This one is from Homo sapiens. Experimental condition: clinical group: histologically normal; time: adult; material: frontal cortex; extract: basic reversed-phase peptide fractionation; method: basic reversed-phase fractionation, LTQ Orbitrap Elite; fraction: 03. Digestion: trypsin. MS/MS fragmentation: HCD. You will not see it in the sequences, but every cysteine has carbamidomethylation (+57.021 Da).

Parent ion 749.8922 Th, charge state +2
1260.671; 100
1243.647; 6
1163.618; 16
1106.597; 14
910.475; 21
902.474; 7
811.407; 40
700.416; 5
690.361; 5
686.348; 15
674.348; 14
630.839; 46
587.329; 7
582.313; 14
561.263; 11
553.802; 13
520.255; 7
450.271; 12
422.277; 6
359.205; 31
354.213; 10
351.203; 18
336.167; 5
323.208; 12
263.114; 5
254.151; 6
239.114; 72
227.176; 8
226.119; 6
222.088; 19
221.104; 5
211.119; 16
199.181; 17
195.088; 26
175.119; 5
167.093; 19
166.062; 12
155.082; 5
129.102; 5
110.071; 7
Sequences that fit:
1. THPGPVVHLSDSPR	0.99
Modifications: none
Chemical formula: C65H103N21O20
Share of listed intensity explained: 73%
Bond coverage: 9 of 13
Source protein: Syntaxin-binding protein 5-like (STXBP5L, Q9Y2K9)
Location: 206-219
Measured neutral mass: 1497.770 Da
Stretches of unproven order: T1-H2, P5-V6, S10-D11, S12-P13
What each peak is: 110.071 (immonium H) | 155.082 (internal-PG) | 175.119 (y1) | 211.119 (a2) | 221.104 (b2-H2O) | 239.114 (b2) | 254.151 (internal-GPV) | 336.167 (b3) | 351.203 (internal-PGPV) | 359.205 (y3) | 450.271 (internal-PGPVV) | 553.802 (y10 2+) | 561.263 (y5) | 582.313 (y11 2+) | 587.329 (internal-PGPVVH) | 630.839 (y12 2+) | 674.348 (y6) | 690.361 (y13-H2O 2+) | 811.407 (y7) | 910.475 (y8) | 1106.597 (y10) | 1163.618 (y11) | 1243.647 (y12-NH3) | 1260.671 (y12)